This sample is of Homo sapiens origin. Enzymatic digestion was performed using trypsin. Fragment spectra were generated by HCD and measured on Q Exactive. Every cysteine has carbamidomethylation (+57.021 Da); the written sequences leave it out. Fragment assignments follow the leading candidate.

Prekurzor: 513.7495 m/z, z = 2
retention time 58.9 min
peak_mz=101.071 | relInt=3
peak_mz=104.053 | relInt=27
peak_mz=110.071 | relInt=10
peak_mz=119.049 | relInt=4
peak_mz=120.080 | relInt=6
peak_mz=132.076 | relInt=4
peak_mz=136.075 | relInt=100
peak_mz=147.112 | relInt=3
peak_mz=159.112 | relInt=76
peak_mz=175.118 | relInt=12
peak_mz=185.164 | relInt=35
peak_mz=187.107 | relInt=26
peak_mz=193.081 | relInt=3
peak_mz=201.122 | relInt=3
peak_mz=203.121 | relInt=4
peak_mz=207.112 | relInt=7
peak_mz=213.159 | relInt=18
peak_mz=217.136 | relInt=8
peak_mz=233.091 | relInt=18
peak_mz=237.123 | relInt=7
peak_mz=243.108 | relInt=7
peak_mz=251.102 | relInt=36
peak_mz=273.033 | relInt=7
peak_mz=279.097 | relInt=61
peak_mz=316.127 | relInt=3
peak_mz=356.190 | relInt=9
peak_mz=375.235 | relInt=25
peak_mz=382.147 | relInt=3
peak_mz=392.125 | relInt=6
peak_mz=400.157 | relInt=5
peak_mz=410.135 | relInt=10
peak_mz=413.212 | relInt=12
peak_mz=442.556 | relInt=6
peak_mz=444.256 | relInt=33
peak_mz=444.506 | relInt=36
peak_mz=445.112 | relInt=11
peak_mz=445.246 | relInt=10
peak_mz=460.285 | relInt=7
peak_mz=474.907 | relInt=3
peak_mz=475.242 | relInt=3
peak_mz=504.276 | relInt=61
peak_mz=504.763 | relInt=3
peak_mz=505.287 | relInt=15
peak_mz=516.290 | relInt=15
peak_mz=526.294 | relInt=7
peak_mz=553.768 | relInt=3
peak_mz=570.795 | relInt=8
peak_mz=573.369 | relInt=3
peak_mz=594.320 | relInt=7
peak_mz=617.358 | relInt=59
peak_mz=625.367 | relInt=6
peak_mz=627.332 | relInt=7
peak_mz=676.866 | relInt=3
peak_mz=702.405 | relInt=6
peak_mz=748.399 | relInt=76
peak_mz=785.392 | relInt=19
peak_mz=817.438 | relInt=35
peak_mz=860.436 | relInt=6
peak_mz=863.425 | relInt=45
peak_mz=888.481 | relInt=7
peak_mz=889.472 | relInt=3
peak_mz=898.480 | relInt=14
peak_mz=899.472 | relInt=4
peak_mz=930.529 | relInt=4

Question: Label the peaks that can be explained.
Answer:
175.12	y1 +R
375.24	y3 +SI
504.28	y4 +E
617.36	y5 +L
748.40	y6 +M
863.43	y7 +D
279.10	b2 +YD
410.14	b3 +M
392.13	b3-H2O
251.10	a2
201.12	SI internal
104.05	imm. M
136.08	imm. Y

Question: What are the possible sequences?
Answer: YDMLESIR
Match confidence: confident

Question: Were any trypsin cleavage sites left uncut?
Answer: None present.

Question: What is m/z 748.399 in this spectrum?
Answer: m/z 748.399 = y6; the last 6 residues (MLESIR), charge 1+.